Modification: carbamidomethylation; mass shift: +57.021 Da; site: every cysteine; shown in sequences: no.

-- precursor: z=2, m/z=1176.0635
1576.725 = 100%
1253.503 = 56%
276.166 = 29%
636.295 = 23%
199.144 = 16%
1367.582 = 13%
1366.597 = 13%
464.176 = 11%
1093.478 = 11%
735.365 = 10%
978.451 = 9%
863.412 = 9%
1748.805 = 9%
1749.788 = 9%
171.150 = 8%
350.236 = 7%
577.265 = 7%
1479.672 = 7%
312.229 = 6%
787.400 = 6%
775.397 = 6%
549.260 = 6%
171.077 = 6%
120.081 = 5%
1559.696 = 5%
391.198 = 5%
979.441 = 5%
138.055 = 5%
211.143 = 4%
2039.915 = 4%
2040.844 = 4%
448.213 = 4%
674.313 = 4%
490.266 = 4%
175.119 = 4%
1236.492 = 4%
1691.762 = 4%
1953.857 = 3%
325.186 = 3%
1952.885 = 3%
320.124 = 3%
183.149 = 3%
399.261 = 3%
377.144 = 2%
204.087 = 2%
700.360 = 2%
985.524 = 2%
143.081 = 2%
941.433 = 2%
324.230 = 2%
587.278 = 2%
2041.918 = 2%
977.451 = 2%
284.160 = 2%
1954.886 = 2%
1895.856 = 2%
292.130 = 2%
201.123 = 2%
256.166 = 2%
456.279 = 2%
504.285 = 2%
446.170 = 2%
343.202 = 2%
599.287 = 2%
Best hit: VVISGFGDPLICDN(deam)QVSTGDTR (90%) / VVISGFGDPLICDNQ(deam)VSTGDTR (5%)
PTMs: deamidation on N14
Precursor mass error: +0.6 ppm
Explained intensity: 77%
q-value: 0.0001
Taxon: Homo sapiens
Order taken from the database: none
Peak labels, taking the likeliest candidate: 1576.725 is y14, 1253.503 is y11, 276.166 is y2, 636.295 is y6, 199.144 is b2, 1366.597 is y12, 1093.478 is y10, 735.365 is y7, 978.451 is y9, 863.412 is y8, 1748.805 is y16, 171.150 is a2, 1479.672 is y13, 312.229 is b3, 775.397 is b8, 549.260 is y5, 120.081 is Imm-F, 1559.696 is y14-NH3, 391.198 is y3, 211.143 is int PL, 2039.915 is y19, 448.213 is y4, 175.119 is y1, 1236.492 is y11-NH3, 1691.762 is y15, 1952.885 is y18, 320.124 is int FGD, 183.149 is int PL-CO, 399.261 is b4, 377.144 is int GFGD, 985.524 is b10, 324.230 is int PLI, 1895.856 is y17, 292.130 is int SGF, 201.123 is int IS, 456.279 is b5, 599.287 is int PLICD

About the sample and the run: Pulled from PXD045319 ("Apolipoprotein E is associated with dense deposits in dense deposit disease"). The sample material stems from Homo sapiens. Conditions of this sample: material: laser-microdissected glomeruli (FFPE kidney biopsy). Digestion enzyme: trypsin.